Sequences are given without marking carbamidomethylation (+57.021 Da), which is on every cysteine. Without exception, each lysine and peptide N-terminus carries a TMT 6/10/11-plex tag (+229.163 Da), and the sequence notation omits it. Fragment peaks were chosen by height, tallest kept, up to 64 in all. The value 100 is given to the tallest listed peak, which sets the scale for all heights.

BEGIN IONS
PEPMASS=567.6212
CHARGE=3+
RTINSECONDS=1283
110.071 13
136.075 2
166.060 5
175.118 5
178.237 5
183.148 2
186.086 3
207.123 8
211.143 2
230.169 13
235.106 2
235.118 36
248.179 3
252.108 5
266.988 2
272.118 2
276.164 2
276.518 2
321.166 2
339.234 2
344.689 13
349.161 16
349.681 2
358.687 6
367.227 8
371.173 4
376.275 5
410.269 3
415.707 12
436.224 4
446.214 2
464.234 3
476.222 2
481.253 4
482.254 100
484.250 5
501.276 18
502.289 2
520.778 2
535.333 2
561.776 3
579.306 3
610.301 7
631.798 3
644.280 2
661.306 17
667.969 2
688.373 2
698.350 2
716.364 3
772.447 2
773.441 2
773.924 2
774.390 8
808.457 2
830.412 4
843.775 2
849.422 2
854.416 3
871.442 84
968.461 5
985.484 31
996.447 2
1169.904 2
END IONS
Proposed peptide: HDPHNPLCPGATR, probability 0.99
PTMs: only the fixed ones; Calculated monoisotopic mass: 1699.8416 Da; Backbone bonds with an ion: 10 of 12; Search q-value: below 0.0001; Protein: UDP-glucose--hexose-1-phosphate uridylyltransferase (GALT, A0ABI7XJB3); Residues: 68-80
Peak labels: b2 = 482.254, y8 = 871.442, PH internal = 235.118, y9 = 985.484, y5 = 501.276, y6 = 661.306, PHN internal = 349.161, intact tag = 230.169, immonium H = 110.071, b5++ = 415.707, b1 = 367.227, y7 = 774.390, PH-CO internal = 207.123, y11++ = 610.301, b4++ = 358.687, y1 = 175.118, y9-NH3 = 968.461, y5-NH3 = 484.250, HN internal = 252.108, y8++ = 436.224, b5 = 830.412, PLC internal = 371.173, b6++ = 464.234, y10++ = 561.776, b4 = 716.364, y8-NH3 = 854.416, b3 = 579.306, PL internal = 211.143, y2 = 276.164, y6-NH3 = 644.280, b7++ = 520.778, b4-H2O++ = 349.681, PL-CO internal = 183.148, a4 = 688.373, PHNP internal = 446.214, b4-H2O = 698.350, a1 = 339.234

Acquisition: Derived from Felis catus. Recorded for this sample: material: kidney cortex. Proteins were proteolysed with trypsin. MS used: Orbitrap Fusion Lumos.